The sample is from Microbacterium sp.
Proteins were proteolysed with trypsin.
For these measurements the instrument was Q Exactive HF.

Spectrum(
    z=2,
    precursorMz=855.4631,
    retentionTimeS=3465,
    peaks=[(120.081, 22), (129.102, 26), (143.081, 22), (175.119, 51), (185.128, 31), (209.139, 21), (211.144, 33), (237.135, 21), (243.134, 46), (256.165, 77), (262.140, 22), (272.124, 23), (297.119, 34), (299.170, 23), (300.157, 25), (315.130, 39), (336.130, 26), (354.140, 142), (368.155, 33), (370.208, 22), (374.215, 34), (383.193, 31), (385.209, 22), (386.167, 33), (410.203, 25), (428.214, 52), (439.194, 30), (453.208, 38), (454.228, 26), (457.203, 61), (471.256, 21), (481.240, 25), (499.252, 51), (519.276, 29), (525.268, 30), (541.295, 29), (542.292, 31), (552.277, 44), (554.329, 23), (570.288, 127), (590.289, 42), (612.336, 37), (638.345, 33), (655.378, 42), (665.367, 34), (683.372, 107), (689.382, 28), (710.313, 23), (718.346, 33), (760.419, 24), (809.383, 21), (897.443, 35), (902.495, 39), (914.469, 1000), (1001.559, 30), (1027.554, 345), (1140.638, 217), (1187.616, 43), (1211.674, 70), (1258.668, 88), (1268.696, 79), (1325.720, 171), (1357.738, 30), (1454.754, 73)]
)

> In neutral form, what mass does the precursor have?
1708.912 Da, where the mass equals 2 times (m/z − 1.00728).

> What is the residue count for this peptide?
It contains 17 residues.

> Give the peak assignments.
- y1, 175.119
- y3, 374.215
- y5, 590.289
- y6, 718.346
- y8, 914.469
- y9, 1027.554
- y10, 1140.638
- y11, 1211.674
- y12, 1268.696
- y13, 1325.720
- y14, 1454.754
- b2, 143.081
- b3, 256.165
- b4, 385.209
- b6, 499.252
- b7, 570.288
- b8, 683.372
- y8-NH3, 897.443
- b6-H2O, 481.240
- b7-H2O, 552.277
- b8-H2O, 665.367
- a6, 471.256
- a7, 542.292
- a8, 655.378
- int. AI, 185.128
- int. LP, 211.144
- int. IE, 243.134
- int. GGAL, 299.170
- int. IEG, 300.157
- int. EGGA, 315.130

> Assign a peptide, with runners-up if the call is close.
1) AAIEGGALLPVQSEAQR (almost certain, 99%)

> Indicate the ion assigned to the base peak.
The ion observed at m/z 914.469 is y8. It represents the last 8 residues (PVQSEAQR), charge 1+.

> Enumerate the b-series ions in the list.
b2, b3, b4, b6, b7 and b8.